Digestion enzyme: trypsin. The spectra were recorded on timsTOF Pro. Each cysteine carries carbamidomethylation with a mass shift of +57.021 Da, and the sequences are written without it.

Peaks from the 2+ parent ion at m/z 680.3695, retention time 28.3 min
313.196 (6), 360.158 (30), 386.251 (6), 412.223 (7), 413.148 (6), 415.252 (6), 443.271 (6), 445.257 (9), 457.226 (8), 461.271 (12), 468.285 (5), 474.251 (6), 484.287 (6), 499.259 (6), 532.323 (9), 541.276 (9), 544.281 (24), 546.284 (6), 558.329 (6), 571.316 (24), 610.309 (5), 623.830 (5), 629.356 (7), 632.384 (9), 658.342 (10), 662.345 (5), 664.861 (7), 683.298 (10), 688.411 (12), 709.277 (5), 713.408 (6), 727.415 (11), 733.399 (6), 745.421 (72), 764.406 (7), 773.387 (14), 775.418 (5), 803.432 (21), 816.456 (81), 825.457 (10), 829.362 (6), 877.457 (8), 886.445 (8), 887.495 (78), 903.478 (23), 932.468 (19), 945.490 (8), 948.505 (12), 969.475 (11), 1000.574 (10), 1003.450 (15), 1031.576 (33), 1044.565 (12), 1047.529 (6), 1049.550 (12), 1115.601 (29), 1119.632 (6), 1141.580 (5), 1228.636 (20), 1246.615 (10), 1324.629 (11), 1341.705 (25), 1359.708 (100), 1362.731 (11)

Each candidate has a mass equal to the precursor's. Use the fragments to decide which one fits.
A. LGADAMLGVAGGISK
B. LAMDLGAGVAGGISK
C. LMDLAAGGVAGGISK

C, i.e. LMDLAAGGVAGGISK. How many b and y ions match? 3 for A, 6 for B and 9 for C.

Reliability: confident, 99%
Peak annotations: 360.158 b3, 461.271 y5, 544.281 b5, 623.830 y14^2, 727.415 y9-H2O, 745.421 y9, 816.456 y10, 887.495 y11, 1000.574 y12, 1115.601 y13, 1228.636 y14-H2O